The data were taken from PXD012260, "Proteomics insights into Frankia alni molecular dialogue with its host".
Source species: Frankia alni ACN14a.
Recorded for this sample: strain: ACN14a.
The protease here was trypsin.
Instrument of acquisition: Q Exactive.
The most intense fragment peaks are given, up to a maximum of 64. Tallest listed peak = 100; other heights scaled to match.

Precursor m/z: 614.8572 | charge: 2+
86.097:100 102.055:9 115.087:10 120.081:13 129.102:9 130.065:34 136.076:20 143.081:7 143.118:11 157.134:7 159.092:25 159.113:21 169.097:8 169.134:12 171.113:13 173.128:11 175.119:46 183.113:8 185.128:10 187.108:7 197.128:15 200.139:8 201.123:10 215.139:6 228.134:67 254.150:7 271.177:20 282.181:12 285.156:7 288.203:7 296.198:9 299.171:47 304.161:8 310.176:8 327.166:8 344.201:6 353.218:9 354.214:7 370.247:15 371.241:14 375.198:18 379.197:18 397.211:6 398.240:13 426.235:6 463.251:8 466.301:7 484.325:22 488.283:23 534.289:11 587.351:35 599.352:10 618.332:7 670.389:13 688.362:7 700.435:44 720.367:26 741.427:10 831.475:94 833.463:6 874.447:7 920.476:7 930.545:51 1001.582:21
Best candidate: GGLAVMLVLAER
ID confidence: 99%
PTMs: none | Elemental formula: C54H97N15O15S | Monoisotopic mass: 1227.7009 Da | Precursor error: -0.9 ppm | Explained intensity: 59% | Bond coverage: 9 of 11 | From protein: Succinyl-diaminopimelate desuccinylase (dapE-like, Q0RGT7) | Species: Frankia alni | Precursor neutral mass: 1227.700 Da
Fragment ions: 86.10 = Imm-L/I, 831.48 = y7, 228.13 = b3, 930.55 = y8, 299.17 = b4, 175.12 = y1, 700.44 = y6, 587.35 = y5, 488.28 = y4, 1001.58 = y9, 271.18 = a4, 375.20 = y3, 370.25 = a5, 398.24 = b5, 171.11 = GL internal, 143.12 = GL-CO internal, 741.43 = b8, 185.13 = LA internal, 102.06 = Imm-E, 200.14 = a3, 304.16 = y2, 157.13 = LA-CO internal, 344.20 = VML internal
Likely interfering peptide: SGVTVLEDDWAADLPVR (3+, m/z 614.98): 371.24 = y3, 484.33 = y4, 599.35 = y5, 670.39 = y6